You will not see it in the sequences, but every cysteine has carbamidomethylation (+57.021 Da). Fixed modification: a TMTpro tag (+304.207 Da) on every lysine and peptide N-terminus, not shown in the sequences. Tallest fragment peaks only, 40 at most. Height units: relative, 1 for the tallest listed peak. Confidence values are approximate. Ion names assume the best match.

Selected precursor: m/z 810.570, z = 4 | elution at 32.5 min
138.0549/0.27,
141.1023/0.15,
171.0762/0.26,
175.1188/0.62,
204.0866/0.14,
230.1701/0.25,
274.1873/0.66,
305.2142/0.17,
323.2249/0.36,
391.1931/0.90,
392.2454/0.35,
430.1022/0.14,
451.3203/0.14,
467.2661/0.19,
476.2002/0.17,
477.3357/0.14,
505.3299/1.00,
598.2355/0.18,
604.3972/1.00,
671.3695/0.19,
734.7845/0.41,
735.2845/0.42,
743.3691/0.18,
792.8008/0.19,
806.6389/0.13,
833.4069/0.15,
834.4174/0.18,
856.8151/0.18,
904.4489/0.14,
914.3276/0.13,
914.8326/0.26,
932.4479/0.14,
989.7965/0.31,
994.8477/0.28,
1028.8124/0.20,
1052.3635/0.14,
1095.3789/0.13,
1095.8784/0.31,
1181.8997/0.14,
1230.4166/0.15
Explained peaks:
y(1) +R	175.1188
y(3) +SE	391.1931
y(7)^2	476.2002
y(9)^2 +ED	598.2355
y(12)^2 +SAD	734.7845
y(14)^2 +ED	856.8151
y(15)^2 +D	914.3276
y(18)^2 +SDC	1095.3789
b(1) +S	392.2454
b(2) +L	505.3299
b(3) +V	604.3972
a(2)	477.3357
intact tag	305.2142
y(12)^2 isotope	735.2845
y(15)^2 isotope	914.8326
y(18)^2 isotope	1095.8784
Interpretation: SLVCNGDSDCDEDSADEDRCEDSER
Probability correct: 0.90
PTMs: only the fixed ones | Elemental formula: C115[13C]7H192N36[15N]2O59S3 | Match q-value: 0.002 | Species: Homo sapiens | Order not fixed by the main ion series: C4-D7, S8-C10, E12-D13, S14-D16, E17-D18, R19-D22, S23-E24

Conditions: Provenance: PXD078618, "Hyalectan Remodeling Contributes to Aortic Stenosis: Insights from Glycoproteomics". Sample source (organism): Homo sapiens. Conditions of this sample: material: aortic valve leaflet; extract: guanidine HCl extract, glycopeptide enriched (HILIC-Z); multiplexed groups: control valve, noncalcified and calcified regions of diseased valve, pooled reference. Protein cleavage by trypsin. Acquisition details: instrument Orbitrap Ascend, fragmentation HCD.